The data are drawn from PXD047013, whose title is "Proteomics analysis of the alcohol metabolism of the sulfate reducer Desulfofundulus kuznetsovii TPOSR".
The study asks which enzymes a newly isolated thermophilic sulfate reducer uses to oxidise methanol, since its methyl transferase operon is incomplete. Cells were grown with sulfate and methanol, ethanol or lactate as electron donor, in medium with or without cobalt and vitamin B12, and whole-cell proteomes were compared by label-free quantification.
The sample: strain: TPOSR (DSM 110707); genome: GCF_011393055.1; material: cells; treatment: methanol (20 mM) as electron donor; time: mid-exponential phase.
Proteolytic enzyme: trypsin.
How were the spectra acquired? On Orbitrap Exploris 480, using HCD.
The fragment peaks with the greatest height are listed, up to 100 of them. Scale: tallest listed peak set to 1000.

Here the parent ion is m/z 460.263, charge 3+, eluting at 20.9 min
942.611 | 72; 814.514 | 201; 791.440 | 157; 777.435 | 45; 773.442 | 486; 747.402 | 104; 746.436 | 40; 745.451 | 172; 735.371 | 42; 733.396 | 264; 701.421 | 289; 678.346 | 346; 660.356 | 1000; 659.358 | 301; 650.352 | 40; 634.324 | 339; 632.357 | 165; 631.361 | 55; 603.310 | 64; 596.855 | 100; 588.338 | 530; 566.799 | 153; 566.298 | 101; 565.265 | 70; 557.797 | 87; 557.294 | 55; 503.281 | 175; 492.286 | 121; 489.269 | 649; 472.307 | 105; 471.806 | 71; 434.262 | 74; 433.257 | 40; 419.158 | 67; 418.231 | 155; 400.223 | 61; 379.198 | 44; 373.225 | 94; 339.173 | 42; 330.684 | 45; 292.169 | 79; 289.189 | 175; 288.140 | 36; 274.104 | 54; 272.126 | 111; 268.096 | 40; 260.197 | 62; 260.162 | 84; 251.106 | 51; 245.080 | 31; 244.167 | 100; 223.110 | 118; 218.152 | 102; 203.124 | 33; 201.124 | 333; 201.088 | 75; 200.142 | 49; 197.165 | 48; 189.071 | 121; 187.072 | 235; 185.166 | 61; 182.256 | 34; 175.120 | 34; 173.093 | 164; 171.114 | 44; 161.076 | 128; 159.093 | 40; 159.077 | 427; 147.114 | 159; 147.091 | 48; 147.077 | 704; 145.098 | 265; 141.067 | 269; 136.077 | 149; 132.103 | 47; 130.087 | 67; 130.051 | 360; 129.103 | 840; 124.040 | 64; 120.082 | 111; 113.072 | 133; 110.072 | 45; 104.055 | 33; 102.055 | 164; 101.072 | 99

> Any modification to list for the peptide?
No, none.

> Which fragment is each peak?
* 102.055 = imm E
* 129.103 = y1-H2O
* 130.087 = y1-NH3
* 136.077 = imm Y
* 145.098 = y3^2
* 147.114 = y1
* 159.077 = a2
* 187.072 = b2
* 200.142 = y2-H2O
* 201.124 = y2-NH3
* 218.152 = y2
* 272.126 = int(AEA)
* 274.104 = b3
* 289.189 = y3
* 379.198 = int(SYK)
* 400.223 = y4-H2O
* 418.231 = y4
* 419.158 = b4-H2O
* 471.806 = y9^2
* 489.269 = y5
* 492.286 = int(SYKI)
* 565.265 = b5
* 588.338 = y6
* 596.855 = y11^2
* 650.352 = a6
* 678.346 = b6
* 701.421 = y7
* 791.440 = b7
* 814.514 = y8
* 942.611 = y9

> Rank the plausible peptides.
GESYKIIVAEAAK (confidence 90%)

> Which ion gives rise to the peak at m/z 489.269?
m/z 489.269 is due to y5, that is, the last 5 residues (AEAAK), charge 1+.